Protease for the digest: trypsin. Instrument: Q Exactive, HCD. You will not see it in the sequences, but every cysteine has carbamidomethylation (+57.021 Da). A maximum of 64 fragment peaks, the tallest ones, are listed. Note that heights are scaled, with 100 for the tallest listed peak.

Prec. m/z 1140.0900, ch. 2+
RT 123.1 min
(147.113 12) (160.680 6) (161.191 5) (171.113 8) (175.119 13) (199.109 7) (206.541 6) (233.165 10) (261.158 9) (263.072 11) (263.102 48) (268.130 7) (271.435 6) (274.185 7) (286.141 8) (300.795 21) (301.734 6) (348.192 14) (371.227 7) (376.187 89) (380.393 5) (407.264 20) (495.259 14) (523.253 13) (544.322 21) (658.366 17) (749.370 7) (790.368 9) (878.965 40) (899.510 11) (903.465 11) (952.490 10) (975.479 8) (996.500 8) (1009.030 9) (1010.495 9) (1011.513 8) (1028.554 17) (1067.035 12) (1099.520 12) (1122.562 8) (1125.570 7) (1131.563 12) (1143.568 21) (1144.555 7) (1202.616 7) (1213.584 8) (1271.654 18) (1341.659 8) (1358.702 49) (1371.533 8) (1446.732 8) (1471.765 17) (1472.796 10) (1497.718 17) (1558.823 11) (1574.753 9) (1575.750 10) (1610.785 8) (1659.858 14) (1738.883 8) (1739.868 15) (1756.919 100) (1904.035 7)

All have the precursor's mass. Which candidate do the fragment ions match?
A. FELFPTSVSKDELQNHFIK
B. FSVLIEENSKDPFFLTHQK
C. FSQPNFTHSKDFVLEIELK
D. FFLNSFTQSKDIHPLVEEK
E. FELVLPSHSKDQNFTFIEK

A

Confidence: 0.98
Labelled peaks:
147.11 y1
407.26 y3
544.32 y4
658.37 y5
899.51 y7
1028.55 y8
1143.57 y9
1271.65 y10
1358.70 y11
1010.50 b17++
1067.04 b18++
1011.51 y8-NH3
1125.57 y9-H2O
1341.66 y11-NH3
903.47 b8-H2O
1131.56 parent-NH3++
268.13 int(PTS-H2O)
286.14 int(PTS)